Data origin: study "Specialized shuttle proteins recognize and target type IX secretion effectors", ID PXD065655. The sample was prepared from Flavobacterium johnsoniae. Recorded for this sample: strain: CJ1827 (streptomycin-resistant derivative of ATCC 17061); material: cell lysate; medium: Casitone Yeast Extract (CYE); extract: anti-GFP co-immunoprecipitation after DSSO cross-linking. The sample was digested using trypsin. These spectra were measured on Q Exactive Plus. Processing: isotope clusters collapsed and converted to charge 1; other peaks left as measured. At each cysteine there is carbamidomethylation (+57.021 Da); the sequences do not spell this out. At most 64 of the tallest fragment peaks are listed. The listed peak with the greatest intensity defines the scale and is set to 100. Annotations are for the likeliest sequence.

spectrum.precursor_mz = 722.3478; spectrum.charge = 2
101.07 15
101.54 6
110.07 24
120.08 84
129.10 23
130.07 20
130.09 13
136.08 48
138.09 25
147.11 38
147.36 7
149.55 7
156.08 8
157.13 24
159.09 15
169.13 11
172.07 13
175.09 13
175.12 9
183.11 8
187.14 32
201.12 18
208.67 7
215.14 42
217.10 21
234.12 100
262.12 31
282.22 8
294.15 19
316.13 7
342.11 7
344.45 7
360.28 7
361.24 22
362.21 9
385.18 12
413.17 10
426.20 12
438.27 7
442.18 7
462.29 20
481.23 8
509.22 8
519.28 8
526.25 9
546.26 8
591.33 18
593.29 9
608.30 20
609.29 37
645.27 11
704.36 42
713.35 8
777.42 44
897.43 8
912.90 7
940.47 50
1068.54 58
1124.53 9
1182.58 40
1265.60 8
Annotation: a2 at 234.12 | imm(F) at 120.08 | y9 at 1068.54 | y7 at 940.47 | imm(Y) at 136.08 | y6 at 777.42 | TI internal at 215.14 | y10 at 1182.58 | y1 at 147.11 | TI-CO internal at 187.14 | b2 at 262.12 | y1-H2O at 129.10 | y3 at 361.24 | y4 at 462.29 | y5 at 591.33 | imm(W) at 159.09 | NG internal at 172.07 | y1-NH3 at 130.09 | y9-NH3²⁺ at 526.25 | p-H2O²⁺ at 713.35 | WE internal at 316.13
Possible identities:
* NFNGAYWETTIK: very high
Modified residues: none; Intensity explained: 58%; Observed mass: 1442.681 Da; Stretches of unproven order: N1-F2, G4-A5, T10-I11